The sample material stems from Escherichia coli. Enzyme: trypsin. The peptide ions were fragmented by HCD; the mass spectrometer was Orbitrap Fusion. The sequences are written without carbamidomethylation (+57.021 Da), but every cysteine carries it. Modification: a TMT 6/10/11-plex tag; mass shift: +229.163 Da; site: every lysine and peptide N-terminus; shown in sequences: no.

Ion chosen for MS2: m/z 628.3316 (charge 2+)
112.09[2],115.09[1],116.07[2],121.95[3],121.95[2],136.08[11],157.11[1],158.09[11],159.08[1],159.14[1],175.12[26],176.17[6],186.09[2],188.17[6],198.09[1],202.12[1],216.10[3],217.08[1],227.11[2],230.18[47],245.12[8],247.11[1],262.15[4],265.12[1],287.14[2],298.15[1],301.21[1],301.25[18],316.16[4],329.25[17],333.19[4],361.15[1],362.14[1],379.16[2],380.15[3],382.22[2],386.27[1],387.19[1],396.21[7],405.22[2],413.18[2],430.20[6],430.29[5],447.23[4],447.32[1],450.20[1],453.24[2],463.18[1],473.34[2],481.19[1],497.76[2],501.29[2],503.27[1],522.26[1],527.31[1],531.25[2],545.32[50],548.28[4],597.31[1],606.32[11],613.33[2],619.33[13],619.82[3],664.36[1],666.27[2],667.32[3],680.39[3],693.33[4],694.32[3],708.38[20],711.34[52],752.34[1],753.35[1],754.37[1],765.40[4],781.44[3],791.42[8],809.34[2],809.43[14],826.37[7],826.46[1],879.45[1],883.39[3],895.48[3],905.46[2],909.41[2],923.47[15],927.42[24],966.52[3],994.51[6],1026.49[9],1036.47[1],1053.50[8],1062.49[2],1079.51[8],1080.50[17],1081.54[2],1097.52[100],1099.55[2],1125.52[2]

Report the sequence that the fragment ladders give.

The precursor's neutral mass is 1254.649 Da, given m/z 628.3316 and charge 2+.

The y series goes from the C-terminus, and its starting value is water plus a proton (19.018):
y1 175.12: +156.10 = R
y2 262.15: +87.03 = S
y3 333.19: +71.04 = A
y4 447.23: +114.04 = N
y5 548.28: +101.05 = T
y6 711.34: +163.06 = Y
y7 826.37: +115.03 = D
y8 927.42: +101.05 = T
The whole peptide (MH+) lies 328.24 above the last y ion, matching V with the terminal +229.16

b ions, from the N-terminus, starting at a proton (1.007):
b? 545.32: +544.31 = a gap that this step does not resolve
b? 708.38: +163.06 = Y
b? 809.43: +101.05 = T
b? 923.47: +114.04 = N
b? 994.51: +71.04 = A
b? 1081.54: +87.03 = S
Step from the last b ion to MH+ less water: 156.11 = R

Matched to VTDYTNASR, 1254.641 Da calc.

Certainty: 99%
Assignments: y6 711.34, b3 545.32, y1 175.12, y8 927.42, b4 708.38, b6 923.47, b5 809.43, precursor-H2O 2+ 619.33, y1-NH3 158.09, imm(Y) 136.08, y2-NH3 245.12, b5-H2O 791.42, y7 826.37, b7 994.51, y4-NH3 430.20, y3-NH3 316.16, y3 333.19, y6-H2O 693.33, y5 548.28, y2 262.15, y4 447.23, a6 895.48, TN internal 216.10, a7 966.52, y6-NH3 694.32, precursor-NH3 2+ 619.82, TDY internal 380.15, b6-H2O 905.46, b8 1081.54, imm(R-NH3) 112.09, TNA internal 287.14, y8-H2O 909.41, YTN internal 379.16, NA internal 186.09, y7-NH3 809.34, y5-NH3 531.25, YTNA internal 450.20, TDYT internal 481.19, b3-H2O 527.31, YT internal 265.12, YT-H2O internal 247.11, YTN-H2O internal 361.15, TD internal 217.08, AS internal 159.08, TDY-H2O internal 362.14, y1-H2O 157.11, TN-H2O internal 198.09